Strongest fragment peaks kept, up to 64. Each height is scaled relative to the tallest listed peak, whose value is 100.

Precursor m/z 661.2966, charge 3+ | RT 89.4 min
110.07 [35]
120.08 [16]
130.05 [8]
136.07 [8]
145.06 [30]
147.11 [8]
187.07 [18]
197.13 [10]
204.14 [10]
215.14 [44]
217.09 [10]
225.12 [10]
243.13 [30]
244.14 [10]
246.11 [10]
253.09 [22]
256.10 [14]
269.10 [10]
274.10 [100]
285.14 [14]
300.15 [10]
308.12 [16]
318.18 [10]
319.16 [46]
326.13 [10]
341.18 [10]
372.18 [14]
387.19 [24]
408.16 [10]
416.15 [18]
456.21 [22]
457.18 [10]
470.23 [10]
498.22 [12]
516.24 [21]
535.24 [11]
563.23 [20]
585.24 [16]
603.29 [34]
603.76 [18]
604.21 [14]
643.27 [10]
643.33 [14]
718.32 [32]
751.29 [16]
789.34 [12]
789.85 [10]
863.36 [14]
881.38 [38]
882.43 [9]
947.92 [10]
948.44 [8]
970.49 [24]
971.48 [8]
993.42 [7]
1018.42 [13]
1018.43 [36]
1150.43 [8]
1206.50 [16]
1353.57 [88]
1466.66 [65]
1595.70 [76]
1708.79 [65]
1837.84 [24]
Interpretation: SGELEIFGMHYDFHDGK
Posterior probability: 99%
Molecular formula: C89H124N22O28S; Error: +0.2 ppm; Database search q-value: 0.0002; Observed mass: 1980.868 Da; Residues whose order the peaks leave open: G8-M9
Marked peaks:
110.07  Imm-H
136.07  Imm-Y
145.06  b2
147.11  y1
187.07  int(GE)
204.14  y2
215.14  int(EL-CO)
243.13  int(EL)
246.11  a3
253.09  int(HD)
256.10  b3-H2O
274.10  b3
285.14  int(FH)
318.18  int(IFG)
319.16  y3
326.13  int(GMH)
387.19  b4
456.21  y4
457.18  int(FHDG)
498.22  b5-H2O
516.24  b5
563.23  int(HYDF)
603.29  y5
603.76  y10²⁺
718.32  y6
789.34  y13-H2O²⁺
789.85  y13-NH3²⁺
863.36  y7-H2O
881.38  y7
947.92  y16²⁺
1018.43  y8
1206.50  y10
1353.57  y11
1466.66  y12
1595.70  y13
1708.79  y14
1837.84  y15

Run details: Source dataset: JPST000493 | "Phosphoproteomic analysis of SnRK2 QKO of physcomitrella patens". The study looks for phosphoproteins that act downstream of SnRK2 protein kinases in abscisic acid (ABA) signalling in the moss Physcomitrella patens. Phosphoproteomes of a SnRK2 quadruple knockout mutant were measured by label-free LC-MS/MS, presumably alongside wild type. Recorded for this sample: organism: Physcomitrella patens. Proteolysis: trypsin. The instrument was TripleTOF 5600.